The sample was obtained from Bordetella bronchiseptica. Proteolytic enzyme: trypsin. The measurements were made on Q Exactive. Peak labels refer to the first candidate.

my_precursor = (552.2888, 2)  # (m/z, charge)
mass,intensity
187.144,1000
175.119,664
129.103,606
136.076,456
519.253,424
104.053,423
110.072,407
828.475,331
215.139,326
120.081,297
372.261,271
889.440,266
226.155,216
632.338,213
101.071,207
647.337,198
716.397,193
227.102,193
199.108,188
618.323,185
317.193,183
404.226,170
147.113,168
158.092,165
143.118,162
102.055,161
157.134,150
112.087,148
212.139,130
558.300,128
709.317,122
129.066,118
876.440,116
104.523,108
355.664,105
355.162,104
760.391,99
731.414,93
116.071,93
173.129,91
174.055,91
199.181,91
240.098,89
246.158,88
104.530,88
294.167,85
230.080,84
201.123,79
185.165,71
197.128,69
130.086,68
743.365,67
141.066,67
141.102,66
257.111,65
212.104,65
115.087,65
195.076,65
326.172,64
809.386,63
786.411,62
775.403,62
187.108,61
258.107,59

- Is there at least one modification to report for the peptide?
  Modifications to report: none.

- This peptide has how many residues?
  Length: 10 residues.

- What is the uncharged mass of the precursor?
  Using (m/z − 1.00728) × 2, the mass is 1102.563 Da.

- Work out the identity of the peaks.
  175.119 [y1+] | 246.158 [y2+] | 317.193 [y3+] | 519.253 [y5+] | 632.338 [y6+] | 760.391 [y7+] | 889.440 [y8+] | 215.139 [b2+] | 158.092 [y1-NH3+] | 743.365 [y7-NH3+] | 197.128 [b2-H2O+] | 326.172 [b3-H2O+] | 187.144 [a2+] | 258.107 [int DAA] | 101.071 [immonium Q] | 102.055 [immonium E] | 112.087 [immonium R-NH3]

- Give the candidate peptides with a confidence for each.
  TLEQLSDAAR
Est. probability: 99%
Could also be: nothing close

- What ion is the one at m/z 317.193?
  m/z 317.193 represents y3+, namely the last 3 residues (AAR), charge 1+.

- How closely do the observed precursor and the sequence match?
  Calculated m/z: 552.2882; error: +1.1 ppm.